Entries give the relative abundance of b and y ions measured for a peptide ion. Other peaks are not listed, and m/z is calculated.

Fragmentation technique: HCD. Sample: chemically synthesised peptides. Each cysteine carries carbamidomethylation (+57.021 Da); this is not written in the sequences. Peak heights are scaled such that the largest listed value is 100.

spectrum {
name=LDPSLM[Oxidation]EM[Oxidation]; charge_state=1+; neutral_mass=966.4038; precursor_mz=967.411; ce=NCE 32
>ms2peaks
166.053: 22 y1
295.096: 30 y2
413.203: 10 b4
442.131: 87 y3
526.287: 15 b5
555.215: 22 y4
673.323: 26 b6
739.300: 100 y6
802.365: 8 b7
}

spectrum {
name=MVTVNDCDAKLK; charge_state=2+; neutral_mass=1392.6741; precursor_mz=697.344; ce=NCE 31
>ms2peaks
147.113: 12 y1
231.116: 47 b2
260.197: 12 y2
332.164: 37 b3
388.292: 9 y3
459.329: 15 y4
482.232: 9 y8^2+
531.766: 9 y9^2+
574.356: 2 y5
582.290: 37 y10^2+
631.824: 9 y11^2+
734.387: 15 y6
849.413: 25 y7
935.360: 2 b8
963.456: 100 y8
1062.525: 33 y9
1163.573: 73 y10
1247.576: 2 b11
1262.641: 6 y11
}

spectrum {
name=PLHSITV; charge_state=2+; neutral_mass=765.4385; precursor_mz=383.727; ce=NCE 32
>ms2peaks
110.071: 73 immonium H
118.086: 75 y1
211.144: 6 b2
218.121: 15 b4^2+
219.134: 100 y2
274.663: 6 b5^2+
325.187: 12 b6^2+
348.203: 48 b3
435.235: 87 b4
548.319: 15 b5
649.367: 13 b6
669.393: 2 y6
}

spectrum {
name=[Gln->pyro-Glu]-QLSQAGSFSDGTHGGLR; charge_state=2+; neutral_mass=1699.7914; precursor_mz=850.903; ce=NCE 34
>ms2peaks
175.119: 18 y1
225.123: 15 b2
288.203: 4 y2
312.155: 25 b3
345.224: 13 y3
402.246: 51 y4
406.704: 2 y8^2+
440.214: 50 b4
450.220: 7 y9^2+
511.251: 49 b5
523.754: 8 y10^2+
539.305: 35 y5
567.270: 7 y11^2+
568.273: 12 b6
595.781: 9 y12^2+
631.300: 10 y13^2+
640.353: 11 y6
655.305: 4 b7
695.329: 2 y14^2+
697.374: 100 y7
738.845: 2 y15^2+
795.387: 3 y16^2+
812.401: 30 y8
899.433: 68 y9
1046.501: 45 y10
1133.533: 33 y11
1190.555: 99 y12
1261.592: 43 y13
1299.560: 2 b13
}

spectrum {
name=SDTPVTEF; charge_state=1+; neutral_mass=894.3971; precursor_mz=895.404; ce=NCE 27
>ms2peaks
166.086: 1 y1
203.066: 2 b2
295.129: 2 y2
304.114: 14 b3
396.177: 20 y3
401.167: 11 b4
500.235: 34 b5
592.298: 100 y5
601.283: 19 b6
693.345: 13 y6
730.325: 24 b7
}

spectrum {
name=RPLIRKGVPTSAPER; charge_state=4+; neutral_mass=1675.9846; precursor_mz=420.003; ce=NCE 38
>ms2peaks
175.119: 5 y1
201.111: 3 y3^2+
236.629: 29 y4^2+
254.161: 2 b2
280.145: 2 y5^2+
304.162: 5 y2
318.719: 4 b5^2+
339.894: 4 b9^3+
367.245: 3 b3
382.766: 3 b6^2+
401.214: 22 y3
411.277: 20 b7^2+
460.811: 24 b8^2+
472.251: 100 y4
480.329: 5 b4
509.338: 2 b9^2+
559.283: 37 y5
559.861: 3 b10^2+
603.378: 1 b11^2+
636.430: 2 b5
660.331: 11 y6
757.384: 1 y7
764.525: 2 b6
}

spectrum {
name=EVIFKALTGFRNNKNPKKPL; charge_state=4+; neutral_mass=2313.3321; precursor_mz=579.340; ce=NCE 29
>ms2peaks
132.102: 62 y1
229.118: 69 b2
229.155: 100 y2
291.702: 38 y5^2+
342.202: 12 b3
357.250: 25 y3
505.291: 12 y13^3+
542.986: 12 y14^3+
566.665: 44 y15^3+
582.397: 44 y5
609.363: 56 y16^3+
653.371: 12 b17^3+
658.386: 81 y17^3+
688.403: 19 b6
696.069: 75 b18^3+
706.910: 19 y12^2+
728.420: 19 b19^3+
729.104: 12 y19^3+
757.434: 31 y13^2+
809.957: 19 b14^2+
813.976: 12 y14^2+
849.494: 38 y15^2+
913.542: 12 y16^2+
}